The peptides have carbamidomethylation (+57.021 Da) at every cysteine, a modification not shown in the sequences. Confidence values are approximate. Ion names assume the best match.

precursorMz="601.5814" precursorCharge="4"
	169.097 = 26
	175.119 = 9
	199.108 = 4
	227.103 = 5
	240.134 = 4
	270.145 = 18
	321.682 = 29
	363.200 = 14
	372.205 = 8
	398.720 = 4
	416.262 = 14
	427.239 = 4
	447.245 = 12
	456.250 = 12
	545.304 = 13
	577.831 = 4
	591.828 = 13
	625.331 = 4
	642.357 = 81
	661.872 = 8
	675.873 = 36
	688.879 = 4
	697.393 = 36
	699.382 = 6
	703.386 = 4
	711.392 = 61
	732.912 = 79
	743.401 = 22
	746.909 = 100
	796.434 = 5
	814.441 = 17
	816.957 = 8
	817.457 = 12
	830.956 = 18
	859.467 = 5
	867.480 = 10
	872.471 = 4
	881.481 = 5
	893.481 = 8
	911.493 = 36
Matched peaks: 175.119 (y1); 416.262 (y3); 545.304 (y4); 642.357 (y5); 321.682 (y5²⁺); 743.401 (y6); 372.205 (y6²⁺); 814.441 (y7); 911.493 (y8); 456.250 (y8²⁺); 591.828 (b13²⁺); 427.239 (b14³⁺); 675.873 (b15²⁺); 711.392 (b16²⁺); 746.909 (b17²⁺); 830.956 (b19²⁺); 881.481 (b20²⁺); 625.331 (y5-NH3); 363.200 (y6-H2O²⁺); 796.434 (y7-H2O); 398.720 (y7-H2O²⁺); 893.481 (y8-H2O); 447.245 (y8-H2O²⁺); 872.471 (b20-H2O²⁺); 169.097 (PA internal); 199.108 (TP internal); 227.103 (PE internal); 240.134 (PAA internal); 270.145 (PAT internal)
Likeliest peptide: GPGGPPRGPRPGVPAAAPATPEIQR
How sure: 0.90
Mods: none | Formula: C105H171N35O30 | Precursor mass error: +1.4 ppm | Share of listed intensity explained: 77% | Bond coverage: 11 of 24 | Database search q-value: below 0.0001 | Protein: Translation initiation factor IF-2 (infB, Q9AC25) | Organism: Caulobacter vibrioides | Stretches of unproven order: G1-V13, I23-Q24

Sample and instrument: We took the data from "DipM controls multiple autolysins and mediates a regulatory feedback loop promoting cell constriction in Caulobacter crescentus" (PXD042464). Species sampled: Caulobacter vibrioides. Recorded for this sample: strain: NA1000 derivative; material: cells; extract: anti-FLAG co-immunoprecipitation after formaldehyde crosslinking. For digestion, trypsin was used. Spectra from Q Exactive Plus, fragmentation method HCD.